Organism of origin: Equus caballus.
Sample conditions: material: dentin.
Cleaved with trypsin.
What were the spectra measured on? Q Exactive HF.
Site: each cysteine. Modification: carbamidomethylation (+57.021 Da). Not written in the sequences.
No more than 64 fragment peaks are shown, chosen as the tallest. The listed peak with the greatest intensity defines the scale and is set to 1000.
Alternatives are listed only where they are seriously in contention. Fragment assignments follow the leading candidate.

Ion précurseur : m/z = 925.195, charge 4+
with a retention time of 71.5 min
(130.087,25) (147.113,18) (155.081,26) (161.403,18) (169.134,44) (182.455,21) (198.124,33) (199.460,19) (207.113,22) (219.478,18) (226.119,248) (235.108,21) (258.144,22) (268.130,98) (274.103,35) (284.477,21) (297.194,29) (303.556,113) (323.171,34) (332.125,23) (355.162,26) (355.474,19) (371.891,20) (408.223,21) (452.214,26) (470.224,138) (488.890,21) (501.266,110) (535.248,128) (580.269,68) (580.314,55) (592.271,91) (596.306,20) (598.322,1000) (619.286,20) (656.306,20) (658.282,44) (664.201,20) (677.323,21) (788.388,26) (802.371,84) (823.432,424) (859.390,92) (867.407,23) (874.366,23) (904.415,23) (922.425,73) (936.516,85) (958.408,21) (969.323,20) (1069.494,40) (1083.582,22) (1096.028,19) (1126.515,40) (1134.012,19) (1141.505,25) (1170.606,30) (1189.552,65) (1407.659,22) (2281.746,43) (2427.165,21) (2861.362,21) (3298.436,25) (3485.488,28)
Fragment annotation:
mz,ion
147.113,y1 +K
501.266,y4 +PQE
598.322,y5 +P
823.432,y7 +PQ
936.516,y8 +L
1083.582,y9 +F
1170.606,y10 +S
274.103,b3 +TGD
922.425,b11
1189.552,b14 +P[Oxidation]PG
130.087,y1-NH3
258.144,y2-H2O
580.314,y5-H2O
580.269,b7-H2O
904.415,b11-H2O
155.081,internal GP
198.124,internal PQ-CO
207.113,internal FS-CO
226.119,internal PQ
235.108,internal FS
268.130,internal GPP[Oxidation]
323.171,internal PQP
355.162,internal PQE
452.214,internal PPQE
535.248,internal PP[Oxidation]GP[Oxidation]PG
677.323,internal PQPPQE
Sequence: TGDAGPVGPP[Oxidation]GP[Oxidation]PGP[Oxidation]P[Oxidation]GPPGPPSGGFDFSFLPQPPQEK, probability 30%